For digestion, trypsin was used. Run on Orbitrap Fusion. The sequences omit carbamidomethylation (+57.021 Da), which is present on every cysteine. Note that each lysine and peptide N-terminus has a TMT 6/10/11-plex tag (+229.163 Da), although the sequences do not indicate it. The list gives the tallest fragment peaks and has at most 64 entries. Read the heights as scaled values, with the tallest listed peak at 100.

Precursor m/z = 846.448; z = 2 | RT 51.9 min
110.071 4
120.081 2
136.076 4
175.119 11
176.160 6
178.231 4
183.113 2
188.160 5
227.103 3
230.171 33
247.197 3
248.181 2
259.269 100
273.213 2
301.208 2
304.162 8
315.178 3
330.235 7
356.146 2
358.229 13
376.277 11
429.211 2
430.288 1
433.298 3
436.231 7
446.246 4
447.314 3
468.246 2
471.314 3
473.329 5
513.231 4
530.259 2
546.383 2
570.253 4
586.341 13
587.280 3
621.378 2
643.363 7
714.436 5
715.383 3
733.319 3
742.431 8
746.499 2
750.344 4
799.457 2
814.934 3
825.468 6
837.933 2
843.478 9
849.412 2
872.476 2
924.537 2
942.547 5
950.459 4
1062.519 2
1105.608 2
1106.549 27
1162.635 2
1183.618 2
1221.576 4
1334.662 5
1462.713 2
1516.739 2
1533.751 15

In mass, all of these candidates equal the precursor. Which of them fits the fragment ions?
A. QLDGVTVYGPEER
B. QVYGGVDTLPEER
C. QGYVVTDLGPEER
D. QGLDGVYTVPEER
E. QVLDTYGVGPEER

A (QLDGVTVYGPEER). The b and y ion matches total 19 for A, 6 for B, 8 for C, 8 for D and 8 for E.

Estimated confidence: almost certain, 99%
Annotated peaks:
  136.076 immonium Y
  175.119 y1
  230.171 tag ion
  304.162 y2
  330.235 a1
  356.146 int PEE
  358.229 b1
  471.314 b2
  513.231 y4-NH3
  530.259 y4
  570.253 y5-NH3
  586.341 b3
  587.280 y5
  643.363 b4
  714.436 a5
  733.319 y6-NH3
  742.431 b5
  750.344 y6
  825.468 b6-H2O
  837.933 precursor-NH3++
  843.478 b6
  849.412 y7
  924.537 b7-H2O
  942.547 b7
  950.459 y8
  1105.608 b8
  1106.549 y10
  1162.635 b9
  1221.576 y11
  1334.662 y12